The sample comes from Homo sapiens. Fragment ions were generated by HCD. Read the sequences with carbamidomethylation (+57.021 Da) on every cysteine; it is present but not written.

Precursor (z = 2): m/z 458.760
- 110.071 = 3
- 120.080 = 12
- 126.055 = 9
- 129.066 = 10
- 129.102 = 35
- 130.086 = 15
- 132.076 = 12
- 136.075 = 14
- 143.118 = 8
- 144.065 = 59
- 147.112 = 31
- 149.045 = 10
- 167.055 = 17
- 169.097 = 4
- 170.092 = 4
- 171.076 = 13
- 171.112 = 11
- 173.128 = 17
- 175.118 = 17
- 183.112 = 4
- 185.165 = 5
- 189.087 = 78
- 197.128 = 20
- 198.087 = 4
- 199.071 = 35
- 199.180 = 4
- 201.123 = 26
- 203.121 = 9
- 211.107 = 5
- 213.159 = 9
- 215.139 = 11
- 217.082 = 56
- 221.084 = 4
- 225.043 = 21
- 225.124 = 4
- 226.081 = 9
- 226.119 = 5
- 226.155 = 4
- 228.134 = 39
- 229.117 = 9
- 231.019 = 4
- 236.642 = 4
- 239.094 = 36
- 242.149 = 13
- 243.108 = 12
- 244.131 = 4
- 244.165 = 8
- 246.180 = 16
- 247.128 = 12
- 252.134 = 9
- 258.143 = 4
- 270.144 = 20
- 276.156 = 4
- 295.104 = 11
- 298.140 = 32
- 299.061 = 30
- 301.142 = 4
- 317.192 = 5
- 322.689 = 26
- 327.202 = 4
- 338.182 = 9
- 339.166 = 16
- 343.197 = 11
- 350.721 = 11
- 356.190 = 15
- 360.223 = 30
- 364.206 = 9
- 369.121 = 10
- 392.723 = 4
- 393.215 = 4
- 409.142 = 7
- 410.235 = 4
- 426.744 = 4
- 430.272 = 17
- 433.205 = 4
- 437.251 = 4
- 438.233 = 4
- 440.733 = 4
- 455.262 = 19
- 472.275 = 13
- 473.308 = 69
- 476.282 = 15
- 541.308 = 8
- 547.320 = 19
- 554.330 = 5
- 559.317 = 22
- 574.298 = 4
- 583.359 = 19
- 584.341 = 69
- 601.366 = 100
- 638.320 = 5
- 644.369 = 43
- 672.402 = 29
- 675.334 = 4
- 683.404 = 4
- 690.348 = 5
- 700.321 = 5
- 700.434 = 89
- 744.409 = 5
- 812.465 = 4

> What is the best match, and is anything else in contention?
DTVQLNVK, secure, 99%

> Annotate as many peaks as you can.
129.10 y1-18 | 130.09 y1-17 | 147.11 y1 | 189.09 a2 | 199.07 b2-18 | 217.08 b2 | 246.18 y2 | 298.14 b3-18 | 327.20 internal-LNV | 343.20 y3-17 | 350.72 y6^2+ | 356.19 internal-QLN | 360.22 y3 | 455.26 internal-VQLN | 473.31 y4 | 584.34 y5-17 | 601.37 y5 | 683.40 y6-17 | 700.43 y6

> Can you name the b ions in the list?
b2.

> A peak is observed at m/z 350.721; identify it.
m/z 350.721: y6^2+, the last 6 residues (VQLNVK), charge 2+.

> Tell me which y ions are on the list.
y1, y2, y3, y4, y5 and y6.

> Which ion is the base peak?
What appears at m/z 601.366 is y5, namely the last 5 residues (QLNVK), charge 1+.